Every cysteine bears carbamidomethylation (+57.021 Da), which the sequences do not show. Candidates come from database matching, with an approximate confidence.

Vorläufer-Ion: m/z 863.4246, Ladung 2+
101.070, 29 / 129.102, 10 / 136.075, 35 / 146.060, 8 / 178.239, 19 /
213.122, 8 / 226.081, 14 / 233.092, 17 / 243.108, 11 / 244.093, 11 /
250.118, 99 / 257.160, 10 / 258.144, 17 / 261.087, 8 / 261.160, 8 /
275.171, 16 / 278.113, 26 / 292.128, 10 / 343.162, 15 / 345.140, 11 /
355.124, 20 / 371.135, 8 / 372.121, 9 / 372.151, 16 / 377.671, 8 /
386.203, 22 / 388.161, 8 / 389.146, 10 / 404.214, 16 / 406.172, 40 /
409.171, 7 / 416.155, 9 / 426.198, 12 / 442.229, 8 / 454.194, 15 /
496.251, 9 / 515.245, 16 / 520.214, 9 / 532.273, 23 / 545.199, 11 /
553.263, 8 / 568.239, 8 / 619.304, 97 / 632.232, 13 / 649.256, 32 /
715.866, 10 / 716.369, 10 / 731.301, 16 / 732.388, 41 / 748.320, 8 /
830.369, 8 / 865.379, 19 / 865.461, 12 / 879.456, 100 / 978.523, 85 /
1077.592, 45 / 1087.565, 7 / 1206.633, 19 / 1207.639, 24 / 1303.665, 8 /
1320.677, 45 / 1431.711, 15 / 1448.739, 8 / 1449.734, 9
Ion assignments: y7 879.456, a2 250.118, y5 619.304, y8 978.523, y9 1077.592, y11 1320.677, y6 732.388, b3 406.172, immonium Y 136.075, b5 649.256, immonium Q 101.070, b2 278.113, y10 M+1 1207.639, y4 532.273, y3-H2O 386.203, y10 1206.633, y2-NH3 258.144, b6-NH3 731.301, y4-NH3 515.245, y2 275.171, y3 404.214, QNE internal 372.151, y12-NH3 1431.711, NEV internal 343.162, NE-H2O internal 226.081, b5-NH3 632.232, SQE internal 345.140, QN internal 243.108, NE internal 244.093, y2-H2O 257.160, YQ internal 292.128, y12-H2O 2+ M+1 716.369, y1-H2O 129.102, y12-H2O 2+ 715.866, b3-NH3 389.146, y12 M+1 1449.734, b4 520.214, b7-NH3 830.369, FL internal 261.160, y12 1448.739, b3-H2O 388.161, b6 748.320, b2-NH3 261.087, NEVV internal 442.229
Potential peptides: {"NYQNEVVFLSQEQK": "secure, 99%"}
Mods: none; Precursor mass error: -1.3 ppm; Explained intensity: 83%; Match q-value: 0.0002; Precursor neutral mass: 1724.835 Da; Order not fixed by the main ion series: N1-Y2, Q13-K14

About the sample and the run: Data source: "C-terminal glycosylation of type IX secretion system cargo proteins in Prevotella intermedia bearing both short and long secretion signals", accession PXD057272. The biological source of the sample is Prevotella intermedia ATCC 25611 = DSM 20706. Sample conditions: strain: ATCC 25611; medium: brain-heart infusion and tryptic soy broth with hemin, vitamin K and cysteine; time: 24 h growth. Enzyme: trypsin. The peptide ions were fragmented by HCD; the mass spectrometer was Orbitrap Fusion Lumos.